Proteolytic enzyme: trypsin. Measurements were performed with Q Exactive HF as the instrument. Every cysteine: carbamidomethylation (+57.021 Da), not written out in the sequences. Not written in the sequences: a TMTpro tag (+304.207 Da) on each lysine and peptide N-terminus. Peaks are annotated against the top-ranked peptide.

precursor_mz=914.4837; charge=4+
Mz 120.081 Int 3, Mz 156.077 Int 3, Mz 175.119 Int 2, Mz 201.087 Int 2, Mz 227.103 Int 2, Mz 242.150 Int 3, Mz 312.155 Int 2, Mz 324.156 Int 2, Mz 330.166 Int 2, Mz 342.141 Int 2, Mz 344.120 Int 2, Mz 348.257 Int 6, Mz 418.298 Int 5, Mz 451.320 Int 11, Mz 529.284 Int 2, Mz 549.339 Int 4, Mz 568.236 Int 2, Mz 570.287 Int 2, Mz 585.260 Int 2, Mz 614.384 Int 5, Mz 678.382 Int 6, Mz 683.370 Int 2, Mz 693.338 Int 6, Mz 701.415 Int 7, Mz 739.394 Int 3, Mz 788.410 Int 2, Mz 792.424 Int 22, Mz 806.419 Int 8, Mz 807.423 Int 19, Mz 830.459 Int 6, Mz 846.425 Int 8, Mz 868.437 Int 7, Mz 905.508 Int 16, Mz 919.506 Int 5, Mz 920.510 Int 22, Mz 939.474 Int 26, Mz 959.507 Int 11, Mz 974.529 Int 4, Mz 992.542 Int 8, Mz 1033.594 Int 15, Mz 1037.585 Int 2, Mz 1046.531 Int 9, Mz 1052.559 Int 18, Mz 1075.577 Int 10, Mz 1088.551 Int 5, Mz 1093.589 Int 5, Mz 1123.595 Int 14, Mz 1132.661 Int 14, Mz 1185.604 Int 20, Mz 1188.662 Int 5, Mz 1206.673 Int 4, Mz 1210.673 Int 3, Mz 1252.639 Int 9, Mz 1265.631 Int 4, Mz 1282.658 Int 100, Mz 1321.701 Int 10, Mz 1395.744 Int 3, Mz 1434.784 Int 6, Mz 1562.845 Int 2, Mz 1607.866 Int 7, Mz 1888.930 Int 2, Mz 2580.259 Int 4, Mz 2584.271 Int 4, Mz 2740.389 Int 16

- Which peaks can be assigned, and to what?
  175.119 (y(1) +R), 846.425 (y(7)), 959.507 (y(8) +L), 1088.551 (y(9) +E), 1185.604 (y(10) +P), 1282.658 (y(11) +P), 1395.744 (y(12) +I), 418.298 (b(1) +L), 549.339 (b(2) +M), 678.382 (b(3) +E), 792.424 (b(4) +N), 905.508 (b(5) +L), 992.542 (b(6) +S), 1093.589 (b(7) +T), 1206.673 (b(8) +L), 1321.701 (b(9) +D), 1434.784 (b(10) +L), 1562.845 (b(11) +Q), 1265.631 (y(11)-17), 974.529 (b(6)-18), 1075.577 (b(7)-18), 1188.662 (b(8)-18), 1888.930 (b(14)-17), 227.103 (PE internal), 242.150 (LQ internal), 312.155 (TLD-18 internal), 324.156 (PPE internal), 330.166 (TLD internal), 344.120 (NND internal)

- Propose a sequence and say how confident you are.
  LMENLSTLDLQNNDLLQIPPELGNCVQLR (confidence 99%)

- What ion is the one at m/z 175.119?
  The ion at m/z 175.119 is y(1), corresponding to the last residue (R), charge 1+.